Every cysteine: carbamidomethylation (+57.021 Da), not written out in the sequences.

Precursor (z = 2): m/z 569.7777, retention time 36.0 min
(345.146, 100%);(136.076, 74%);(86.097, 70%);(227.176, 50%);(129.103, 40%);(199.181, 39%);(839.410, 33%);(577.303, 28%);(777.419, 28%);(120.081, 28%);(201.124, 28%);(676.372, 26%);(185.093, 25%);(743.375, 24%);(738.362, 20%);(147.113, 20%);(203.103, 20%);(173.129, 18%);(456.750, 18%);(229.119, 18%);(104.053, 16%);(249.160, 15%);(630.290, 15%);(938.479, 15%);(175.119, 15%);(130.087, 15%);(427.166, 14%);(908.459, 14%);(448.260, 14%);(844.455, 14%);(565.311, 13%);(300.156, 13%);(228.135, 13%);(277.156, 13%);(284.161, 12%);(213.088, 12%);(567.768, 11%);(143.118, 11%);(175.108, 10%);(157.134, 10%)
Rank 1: ETMTVEGMIK
Match confidence: secure, 99%
Modifications: none; Error: -0.1 ppm; Explained intensity: 31%; Backbone bonds with an ion: 6 of 9; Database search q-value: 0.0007; Measured neutral mass: 1137.541 Da
Ion assignments:
(345.146, 100%) <n/a>;(136.076, 74%) <n/a>;(86.097, 70%) <immonium L/I>;(227.176, 50%) <n/a>;(129.103, 40%) <y1-H2O>;(199.181, 39%) <n/a>;(839.410, 33%) <n/a>;(577.303, 28%) <y5>;(777.419, 28%) <y7>;(120.081, 28%) <n/a>;(201.124, 28%) <n/a>;(676.372, 26%) <y6>;(185.093, 25%) <n/a>;(743.375, 24%) <n/a>;(738.362, 20%) <n/a>;(147.113, 20%) <y1>;(203.103, 20%) <a2>;(173.129, 18%) <n/a>;(456.750, 18%) <n/a>;(229.119, 18%) <n/a>;(104.053, 16%) <immonium M>;(249.160, 15%) <n/a>;(630.290, 15%) <n/a>;(938.479, 15%) <n/a>;(175.119, 15%) <n/a>;(130.087, 15%) <y1-NH3>;(427.166, 14%) <n/a>;(908.459, 14%) <y8>;(448.260, 14%) <y4>;(844.455, 14%) <n/a>;(565.311, 13%) <n/a>;(300.156, 13%) <n/a>;(228.135, 13%) <n/a>;(277.156, 13%) <n/a>;(284.161, 12%) <n/a>;(213.088, 12%) <b2-H2O>;(567.768, 11%) <n/a>;(143.118, 11%) <n/a>;(175.108, 10%) <n/a>;(157.134, 10%) <n/a>

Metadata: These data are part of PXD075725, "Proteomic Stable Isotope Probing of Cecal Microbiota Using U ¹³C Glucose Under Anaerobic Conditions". The proteins were cleaved with trypsin. Instrument = Orbitrap Fusion Lumos; fragmentation = HCD.